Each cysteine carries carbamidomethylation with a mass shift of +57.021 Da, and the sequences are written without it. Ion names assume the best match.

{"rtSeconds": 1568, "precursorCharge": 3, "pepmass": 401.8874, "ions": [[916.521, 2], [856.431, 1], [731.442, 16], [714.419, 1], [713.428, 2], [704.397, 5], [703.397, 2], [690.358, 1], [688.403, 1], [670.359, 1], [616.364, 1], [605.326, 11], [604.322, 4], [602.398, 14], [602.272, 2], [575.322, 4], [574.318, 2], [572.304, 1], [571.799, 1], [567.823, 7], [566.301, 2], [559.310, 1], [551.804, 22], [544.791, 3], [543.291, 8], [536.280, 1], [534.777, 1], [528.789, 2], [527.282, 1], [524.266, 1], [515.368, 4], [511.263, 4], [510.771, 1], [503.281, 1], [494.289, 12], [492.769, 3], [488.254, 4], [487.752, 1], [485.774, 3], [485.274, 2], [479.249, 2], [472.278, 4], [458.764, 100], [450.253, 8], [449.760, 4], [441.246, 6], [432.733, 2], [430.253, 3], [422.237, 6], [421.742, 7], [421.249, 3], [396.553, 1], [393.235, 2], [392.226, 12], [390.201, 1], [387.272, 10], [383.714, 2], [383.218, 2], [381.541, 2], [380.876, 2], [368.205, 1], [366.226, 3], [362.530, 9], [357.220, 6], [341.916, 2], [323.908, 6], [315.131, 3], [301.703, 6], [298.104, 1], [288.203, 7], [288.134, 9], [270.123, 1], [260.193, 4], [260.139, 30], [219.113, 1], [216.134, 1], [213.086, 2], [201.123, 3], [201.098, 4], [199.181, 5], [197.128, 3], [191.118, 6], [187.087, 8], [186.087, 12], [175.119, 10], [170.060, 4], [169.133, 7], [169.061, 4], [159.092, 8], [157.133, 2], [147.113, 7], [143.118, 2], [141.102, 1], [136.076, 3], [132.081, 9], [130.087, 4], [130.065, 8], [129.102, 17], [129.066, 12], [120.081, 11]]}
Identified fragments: 159.092 imm. W, 175.119 y1, 186.087 internal-GQ, 216.134 internal-SK, 260.139 a2, 270.123 b2-H2O, 288.134 b2, 288.203 y2, 301.703 y5²⁺, 315.131 internal-GQE, 357.220 y6-H2O²⁺, 366.226 y6²⁺, 368.205 y9³⁺, 387.272 y3, 421.249 y7-H2O²⁺, 421.742 y7-NH3²⁺, 430.253 y7²⁺, 449.760 y8-H2O²⁺, 450.253 y8-NH3²⁺, 458.764 y8²⁺, 515.368 y4, 543.291 y9-NH3²⁺, 551.804 y9²⁺, 602.398 y5, 713.428 y6-H2O, 714.419 y6-NH3, 731.442 y6, 916.521 y8
Best match: TWGQESKVLR
Match confidence: 0.99
Other possibilities: none in contention
Modified residues: none; Calculated mass: 1202.6408 Da; Error: -0.3 ppm; Matched intensity: 52%; Observed mass: 1202.640 Da

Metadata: Peptide fragmentation: HCD. Source: synthetic peptides.